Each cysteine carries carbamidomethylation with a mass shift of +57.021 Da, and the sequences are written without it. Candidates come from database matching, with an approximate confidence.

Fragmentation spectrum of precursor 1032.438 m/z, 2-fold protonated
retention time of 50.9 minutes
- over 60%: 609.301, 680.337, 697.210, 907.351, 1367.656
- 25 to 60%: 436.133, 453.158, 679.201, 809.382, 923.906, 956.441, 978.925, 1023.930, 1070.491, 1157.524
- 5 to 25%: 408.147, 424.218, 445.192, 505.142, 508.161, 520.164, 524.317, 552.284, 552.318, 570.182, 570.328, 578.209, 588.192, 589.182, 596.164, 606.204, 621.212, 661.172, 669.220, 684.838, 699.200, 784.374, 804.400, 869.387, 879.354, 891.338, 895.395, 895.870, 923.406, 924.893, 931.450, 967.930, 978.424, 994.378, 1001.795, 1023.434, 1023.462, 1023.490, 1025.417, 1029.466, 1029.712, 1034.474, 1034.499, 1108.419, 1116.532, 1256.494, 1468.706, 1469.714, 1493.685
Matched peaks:
y3: 424.218
b4: 436.133
y4: 552.284
b5: 596.164
y5: 609.301
a6: 669.220
b6-18: 679.201
y6: 680.337
b6: 697.210
y7: 809.382
a8: 879.354
b8: 907.351
y16^2: 923.406
y16^2 isotope: 923.906
y8: 956.441
b9: 994.378
prec-18^2: 1023.434
prec-17^2: 1023.930
y9: 1070.491
b10: 1108.419
y10: 1157.524
y12: 1367.656
y13: 1468.706
y13 isotope: 1469.714
Leading candidate: SMGCCTPLSNFEAGQNYK (confidence 0.99)
Mods: only the fixed ones
Cleavages seen: 12 of 17
Observed mass: 2062.861 Da
Termini: one end was not made by the enzyme
Residues whose order the peaks leave open: S1-M2, G3-C4, P7-L8, N16-K18

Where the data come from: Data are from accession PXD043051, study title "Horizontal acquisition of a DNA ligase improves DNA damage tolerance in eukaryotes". The sample was taken from Adineta vaga. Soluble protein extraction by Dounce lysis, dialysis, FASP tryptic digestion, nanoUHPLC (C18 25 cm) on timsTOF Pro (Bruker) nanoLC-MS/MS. The sample: material: whole animal soluble protein extract. The digesting enzyme was trypsin. The measurements were made on timsTOF Pro.